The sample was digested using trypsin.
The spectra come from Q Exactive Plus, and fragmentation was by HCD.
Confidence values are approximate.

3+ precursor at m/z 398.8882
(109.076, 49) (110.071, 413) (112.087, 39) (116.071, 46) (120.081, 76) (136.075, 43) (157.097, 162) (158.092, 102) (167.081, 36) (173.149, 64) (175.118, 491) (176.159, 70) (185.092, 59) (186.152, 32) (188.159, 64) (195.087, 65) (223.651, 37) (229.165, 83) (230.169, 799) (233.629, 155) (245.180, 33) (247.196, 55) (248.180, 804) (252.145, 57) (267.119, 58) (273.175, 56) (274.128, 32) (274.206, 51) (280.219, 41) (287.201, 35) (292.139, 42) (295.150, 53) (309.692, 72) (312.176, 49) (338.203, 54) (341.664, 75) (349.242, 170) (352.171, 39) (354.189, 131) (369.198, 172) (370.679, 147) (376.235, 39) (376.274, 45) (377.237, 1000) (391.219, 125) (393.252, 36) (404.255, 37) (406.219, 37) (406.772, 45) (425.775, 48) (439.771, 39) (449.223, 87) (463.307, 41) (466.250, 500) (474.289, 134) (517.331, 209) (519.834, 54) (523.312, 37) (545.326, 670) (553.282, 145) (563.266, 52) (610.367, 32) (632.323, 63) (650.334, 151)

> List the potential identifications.
#1 (+229.16)-FPAPSPGHR - 0.99

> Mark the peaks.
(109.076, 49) [n/a] (110.071, 413) [immonium H] (112.087, 39) [immonium R-NH3] (116.071, 46) [n/a] (120.081, 76) [immonium F] (136.075, 43) [n/a] (157.097, 162) [int(PS-CO)] (158.092, 102) [y1-NH3] (167.081, 36) [int(PS-H2O)] (173.149, 64) [n/a] (175.118, 491) [y1] (176.159, 70) [n/a] (185.092, 59) [int(PS)] (186.152, 32) [n/a] (188.159, 64) [n/a] (195.087, 65) [int(GH)] (223.651, 37) [n/a] (229.165, 83) [n/a] (230.169, 799) [intact tag] (233.629, 155) [y4++] (245.180, 33) [n/a] (247.196, 55) [n/a] (248.180, 804) [n/a] (252.145, 57) [n/a] (267.119, 58) [n/a] (273.175, 56) [n/a] (274.128, 32) [n/a] (274.206, 51) [n/a] (280.219, 41) [n/a] (287.201, 35) [n/a] (292.139, 42) [int(PGH)] (295.150, 53) [y2-NH3] (309.692, 72) [n/a] (312.176, 49) [y2] (338.203, 54) [n/a] (341.664, 75) [n/a] (349.242, 170) [a1] (352.171, 39) [y3-NH3] (354.189, 131) [n/a] (369.198, 172) [y3] (370.679, 147) [n/a] (376.235, 39) [n/a] (376.274, 45) [n/a] (377.237, 1000) [b1] (391.219, 125) [n/a] (393.252, 36) [n/a] (404.255, 37) [n/a] (406.219, 37) [n/a] (406.772, 45) [n/a] (425.775, 48) [n/a] (439.771, 39) [n/a] (449.223, 87) [y4-NH3] (463.307, 41) [n/a] (466.250, 500) [y4] (474.289, 134) [b2] (517.331, 209) [a3] (519.834, 54) [n/a] (523.312, 37) [n/a] (545.326, 670) [b3] (553.282, 145) [y5] (563.266, 52) [n/a] (610.367, 32) [n/a] (632.323, 63) [y6-H2O] (650.334, 151) [y6]

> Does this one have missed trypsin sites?
No.

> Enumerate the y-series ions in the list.
y1, y2, y3, y4, y5 and y6.

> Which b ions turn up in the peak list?
b1, b2 and b3.